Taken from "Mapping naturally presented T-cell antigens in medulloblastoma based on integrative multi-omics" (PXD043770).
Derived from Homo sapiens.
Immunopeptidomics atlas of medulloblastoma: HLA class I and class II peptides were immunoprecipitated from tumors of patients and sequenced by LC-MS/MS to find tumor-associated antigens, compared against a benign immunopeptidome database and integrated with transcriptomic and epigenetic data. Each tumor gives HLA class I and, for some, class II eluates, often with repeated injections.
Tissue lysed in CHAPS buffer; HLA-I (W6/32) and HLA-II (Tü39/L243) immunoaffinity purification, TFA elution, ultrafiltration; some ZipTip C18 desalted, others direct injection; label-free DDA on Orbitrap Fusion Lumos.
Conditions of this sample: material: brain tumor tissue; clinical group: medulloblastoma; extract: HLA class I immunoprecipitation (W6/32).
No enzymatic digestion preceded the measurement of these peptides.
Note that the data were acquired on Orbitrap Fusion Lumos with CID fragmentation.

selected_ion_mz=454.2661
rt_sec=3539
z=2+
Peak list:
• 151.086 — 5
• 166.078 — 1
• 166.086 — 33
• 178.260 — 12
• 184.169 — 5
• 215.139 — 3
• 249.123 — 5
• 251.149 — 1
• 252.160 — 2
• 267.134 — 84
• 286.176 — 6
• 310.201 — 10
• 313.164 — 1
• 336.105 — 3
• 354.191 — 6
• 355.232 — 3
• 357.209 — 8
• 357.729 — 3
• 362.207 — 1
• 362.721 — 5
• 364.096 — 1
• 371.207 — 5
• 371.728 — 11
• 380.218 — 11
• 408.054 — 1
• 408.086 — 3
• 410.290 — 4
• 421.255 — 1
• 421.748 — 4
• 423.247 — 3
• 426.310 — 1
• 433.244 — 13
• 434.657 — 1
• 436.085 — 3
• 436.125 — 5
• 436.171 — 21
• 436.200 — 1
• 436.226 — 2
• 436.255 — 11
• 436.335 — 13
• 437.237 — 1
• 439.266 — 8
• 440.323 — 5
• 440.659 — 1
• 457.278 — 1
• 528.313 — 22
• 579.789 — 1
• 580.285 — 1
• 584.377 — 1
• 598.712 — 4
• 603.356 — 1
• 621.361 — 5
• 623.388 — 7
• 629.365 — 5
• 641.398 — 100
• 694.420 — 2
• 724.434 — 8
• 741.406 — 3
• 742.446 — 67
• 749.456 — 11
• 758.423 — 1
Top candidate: GTKGLAITF
ID confidence: 99%
PTMs: none; Theoretical neutral mass: 906.5175 Da; Mass error: +0.2 ppm; Explained intensity: 71%; Order not shown by the fragments: G1-T2, G4-L5
Peak identities: 166.086 y1, 215.139 IT internal, 249.123 y2-H2O, 267.134 y2, 286.176 AIT internal, 355.232 GLAI internal, 362.207 y3-H2O, 362.721 b8-H2O++, 371.728 b8++, 380.218 y3, 433.244 y4-H2O, 439.266 b5-H2O, 457.278 b5, 528.313 b6, 603.356 y6-H2O, 621.361 y6, 623.388 b7-H2O, 641.398 b7, 724.434 b8-H2O, 742.446 b8, 749.456 y7